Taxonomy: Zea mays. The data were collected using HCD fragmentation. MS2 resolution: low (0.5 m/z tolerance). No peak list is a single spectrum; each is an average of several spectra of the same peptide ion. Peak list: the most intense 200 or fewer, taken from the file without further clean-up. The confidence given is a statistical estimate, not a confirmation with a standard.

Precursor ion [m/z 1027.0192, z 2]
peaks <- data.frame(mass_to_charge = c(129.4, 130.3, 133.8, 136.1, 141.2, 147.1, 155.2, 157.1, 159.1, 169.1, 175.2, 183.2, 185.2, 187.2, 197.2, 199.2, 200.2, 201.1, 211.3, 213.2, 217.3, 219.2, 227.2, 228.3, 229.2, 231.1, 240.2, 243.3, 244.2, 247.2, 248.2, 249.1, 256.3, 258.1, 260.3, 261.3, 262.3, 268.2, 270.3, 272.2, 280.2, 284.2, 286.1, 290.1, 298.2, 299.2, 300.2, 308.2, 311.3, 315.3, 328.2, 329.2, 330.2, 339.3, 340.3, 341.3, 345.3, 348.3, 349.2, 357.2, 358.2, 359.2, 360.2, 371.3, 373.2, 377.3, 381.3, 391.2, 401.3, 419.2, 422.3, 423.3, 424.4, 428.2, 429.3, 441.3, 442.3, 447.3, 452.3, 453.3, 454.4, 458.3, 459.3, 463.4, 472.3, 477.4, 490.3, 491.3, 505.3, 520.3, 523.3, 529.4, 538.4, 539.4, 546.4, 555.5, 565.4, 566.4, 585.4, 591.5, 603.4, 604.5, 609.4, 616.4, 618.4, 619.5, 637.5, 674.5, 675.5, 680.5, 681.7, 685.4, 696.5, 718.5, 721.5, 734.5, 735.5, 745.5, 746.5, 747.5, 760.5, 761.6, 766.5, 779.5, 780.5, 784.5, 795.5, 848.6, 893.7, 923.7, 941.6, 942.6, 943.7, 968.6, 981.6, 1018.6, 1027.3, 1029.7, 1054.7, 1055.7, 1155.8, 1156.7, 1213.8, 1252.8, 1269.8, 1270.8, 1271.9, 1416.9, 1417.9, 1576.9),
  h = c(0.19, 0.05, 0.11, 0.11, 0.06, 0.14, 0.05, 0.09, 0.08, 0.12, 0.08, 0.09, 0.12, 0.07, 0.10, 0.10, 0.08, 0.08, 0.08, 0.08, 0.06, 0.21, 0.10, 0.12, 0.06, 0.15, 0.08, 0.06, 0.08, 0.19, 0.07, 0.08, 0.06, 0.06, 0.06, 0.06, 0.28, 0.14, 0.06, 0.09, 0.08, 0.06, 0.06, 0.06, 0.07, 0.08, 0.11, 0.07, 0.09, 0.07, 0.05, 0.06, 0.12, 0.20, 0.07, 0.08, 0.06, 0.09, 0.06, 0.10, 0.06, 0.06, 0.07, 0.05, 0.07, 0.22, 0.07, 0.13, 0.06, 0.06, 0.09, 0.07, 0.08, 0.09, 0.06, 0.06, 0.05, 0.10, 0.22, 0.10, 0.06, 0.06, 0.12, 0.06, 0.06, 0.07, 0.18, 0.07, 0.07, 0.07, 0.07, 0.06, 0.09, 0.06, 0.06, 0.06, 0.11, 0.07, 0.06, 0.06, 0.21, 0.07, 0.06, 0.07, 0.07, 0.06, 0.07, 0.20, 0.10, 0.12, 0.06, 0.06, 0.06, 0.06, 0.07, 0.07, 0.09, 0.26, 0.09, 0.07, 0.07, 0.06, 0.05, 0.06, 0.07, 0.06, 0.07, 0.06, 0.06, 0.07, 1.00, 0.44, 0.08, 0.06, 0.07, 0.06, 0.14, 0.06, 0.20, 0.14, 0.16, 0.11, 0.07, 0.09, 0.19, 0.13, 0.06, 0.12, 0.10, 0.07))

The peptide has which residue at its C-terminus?
K = lysine.

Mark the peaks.
y1 +K: 147.1
y2 +D: 262.3
y3 +D: 377.3
y4 +I: 490.3
y5 +L: 603.4
y6 +A: 674.5
y7 +A: 745.5
y9 +PV: 941.6
y10 +L: 1054.7
y11 +T: 1155.8
y12 +N: 1269.8
y13 +F: 1416.9
y14 +C(cam): 1576.9
b2 +VF: 247.2
b3 +T: 348.3
b4 +E: 477.4
b6 +C(cam)F: 784.5
y2-H2O: 244.2
y3-NH3: 360.2
y4-H2O: 472.3
y5-H2O: 585.4
y9-H2O: 923.7
b3-H2O: 330.2
b4-H2O: 459.3
b8-H2O: 981.6
a2: 219.2
a5: 609.4
y4 isotope: 491.3
y5 isotope: 604.5
y6 isotope: 675.5
y7 isotope: 746.5
y9 isotope: 942.6
y10 isotope: 1055.7
y11 isotope: 1156.7
y12 isotope: 1270.8
y13 isotope: 1417.9

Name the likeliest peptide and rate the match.
* VFTEC(cam)FNTLPVAALIDDK 0.99

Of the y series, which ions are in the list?
y1, y2, y3, y4, y5, y6, y7, y9, y10, y11, y12, y13 and y14.

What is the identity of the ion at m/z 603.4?
The signal at m/z 603.4 is annotated y5: the last 5 residues (LIDDK), charge 1+.